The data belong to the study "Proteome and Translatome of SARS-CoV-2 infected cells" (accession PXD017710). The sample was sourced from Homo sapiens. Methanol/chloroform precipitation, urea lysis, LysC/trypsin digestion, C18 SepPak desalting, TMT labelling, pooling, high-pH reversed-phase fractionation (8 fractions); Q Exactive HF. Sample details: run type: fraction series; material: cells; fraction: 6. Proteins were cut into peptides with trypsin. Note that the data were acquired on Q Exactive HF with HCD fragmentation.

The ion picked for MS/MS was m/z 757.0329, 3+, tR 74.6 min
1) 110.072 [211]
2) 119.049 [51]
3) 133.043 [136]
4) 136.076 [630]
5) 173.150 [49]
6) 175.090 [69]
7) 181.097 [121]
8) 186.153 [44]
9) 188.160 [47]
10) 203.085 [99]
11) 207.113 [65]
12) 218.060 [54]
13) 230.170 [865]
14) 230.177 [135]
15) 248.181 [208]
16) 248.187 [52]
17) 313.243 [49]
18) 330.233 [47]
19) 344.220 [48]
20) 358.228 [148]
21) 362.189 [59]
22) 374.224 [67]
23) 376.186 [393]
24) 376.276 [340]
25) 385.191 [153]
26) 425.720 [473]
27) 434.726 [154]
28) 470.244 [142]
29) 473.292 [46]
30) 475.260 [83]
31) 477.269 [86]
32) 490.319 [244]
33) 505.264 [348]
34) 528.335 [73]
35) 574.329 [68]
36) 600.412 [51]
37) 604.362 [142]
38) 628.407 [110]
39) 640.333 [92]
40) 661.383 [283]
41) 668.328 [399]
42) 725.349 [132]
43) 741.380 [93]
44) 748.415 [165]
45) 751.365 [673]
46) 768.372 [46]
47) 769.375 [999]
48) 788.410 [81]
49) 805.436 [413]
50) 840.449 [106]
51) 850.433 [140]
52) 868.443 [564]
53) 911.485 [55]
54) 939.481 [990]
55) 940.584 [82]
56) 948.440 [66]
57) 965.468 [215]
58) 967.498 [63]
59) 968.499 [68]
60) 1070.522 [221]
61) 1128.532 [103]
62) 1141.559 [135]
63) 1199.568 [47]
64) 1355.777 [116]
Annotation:
* 376.276 = y1 +K[TMT6plex]
* 490.319 = y2 +N
* 604.362 = y3 +N
* 661.383 = y4 +G
* 748.415 = y5 +S
* 805.436 = y6 +G
* 965.468 = y7 +C[Carbamidomethyl]
* 1128.532 = y8 +Y
* 1199.568 = y9 +A
* 948.440 = y15²⁺
* 374.224 = b2 +[TMT6plex]-SG
* 505.264 = b3 +M
* 668.328 = b4 +Y
* 769.375 = b5 +T
* 868.443 = b6 +V
* 939.481 = b7 +A
* 1070.522 = b8 +M
* 1141.559 = b9 +A
* 473.292 = y2-NH3
* 788.410 = y6-NH3
* 850.433 = b6-H2O
* 477.269 = a3
* 640.333 = a4
* 741.380 = a5
* 840.449 = a6
* 911.485 = a7
* 175.090 = AM-CO internal
* 203.085 = AM internal
* 218.060 = C[Carbamidomethyl]G internal
* 133.043 = imm. C(cam)
* 136.076 = imm. Y
* 230.170 = tag ion
Peptide: [TMT6plex]-SGMYTVAMAYC[Carbamidomethyl]GSGNNK[TMT6plex] (prob. 99%)
Elemental formula: C90[13C]8H155N23[15N]2O30S3
Error: +1.1 ppm
Matched intensity: 66%
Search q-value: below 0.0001
Protein match: 26S proteasome non-ATPase regulatory subunit 1 (PSMD1, Q99460)
Location: 581-597
Precursor neutral mass: 2268.077 Da
Order not shown by the fragments: S1-G2